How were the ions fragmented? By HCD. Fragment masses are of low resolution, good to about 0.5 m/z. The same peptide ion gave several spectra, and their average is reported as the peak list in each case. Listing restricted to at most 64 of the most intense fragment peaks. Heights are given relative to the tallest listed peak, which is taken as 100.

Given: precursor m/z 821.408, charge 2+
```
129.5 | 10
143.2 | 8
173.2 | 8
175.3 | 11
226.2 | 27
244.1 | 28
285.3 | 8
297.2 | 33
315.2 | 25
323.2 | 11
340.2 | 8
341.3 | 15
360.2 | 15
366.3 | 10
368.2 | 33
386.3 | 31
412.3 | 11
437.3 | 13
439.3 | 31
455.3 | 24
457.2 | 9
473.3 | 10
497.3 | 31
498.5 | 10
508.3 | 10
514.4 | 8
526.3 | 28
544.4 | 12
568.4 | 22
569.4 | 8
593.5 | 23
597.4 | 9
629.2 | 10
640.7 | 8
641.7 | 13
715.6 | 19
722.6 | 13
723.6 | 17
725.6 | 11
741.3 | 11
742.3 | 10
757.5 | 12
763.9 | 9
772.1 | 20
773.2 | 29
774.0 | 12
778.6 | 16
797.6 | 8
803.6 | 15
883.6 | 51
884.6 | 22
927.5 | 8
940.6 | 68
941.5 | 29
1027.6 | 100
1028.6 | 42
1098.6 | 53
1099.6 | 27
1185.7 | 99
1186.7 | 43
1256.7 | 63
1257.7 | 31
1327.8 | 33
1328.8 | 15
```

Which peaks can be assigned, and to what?
175.3: y(1)
360.2: y(3)
497.3: y(4)
568.4: y(5)
715.6: y(6)
883.6: y(8)
940.6: y(9)
1027.6: y(10)
514.4: y(10)++
1098.6: y(11)
1185.7: y(12)
593.5: y(12)++
1256.7: y(13)
629.2: y(13)++
1327.8: y(14)
143.2: b(2)
244.1: b(3)
315.2: b(4)
386.3: b(5)
457.2: b(6)
544.4: b(7)
927.5: b(12)
226.2: b(3)-H2O
297.2: b(4)-H2O
368.2: b(5)-H2O
439.3: b(6)-H2O
526.3: b(7)-H2O
597.4: b(8)-H2O
741.3: b(10)-H2O or y(16)-H2O++
498.5: y(4) isotope
569.4: y(5) isotope
884.6: y(8) isotope
941.5: y(9) isotope
1028.6: y(10) isotope
1099.6: y(11) isotope
1186.7: y(12) isotope
1257.7: y(13) isotope
1328.8: y(14) isotope

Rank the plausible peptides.
AATAAASASGPAFAHNAR (0.99)

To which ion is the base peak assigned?
The ion at m/z 1027.6 is y(10), corresponding to the last 10 residues (SGPAFAHNAR), charge 1+.

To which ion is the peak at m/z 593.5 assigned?
m/z 593.5 is y(12)++: the last 12 residues (SASGPAFAHNAR), charge 2+.

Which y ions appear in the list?
y1, y3, y4, y5, y6, y8, y9, y10, y11, y12, y13 and y14.

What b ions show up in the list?
b2, b3, b4, b5, b6, b7 and b12.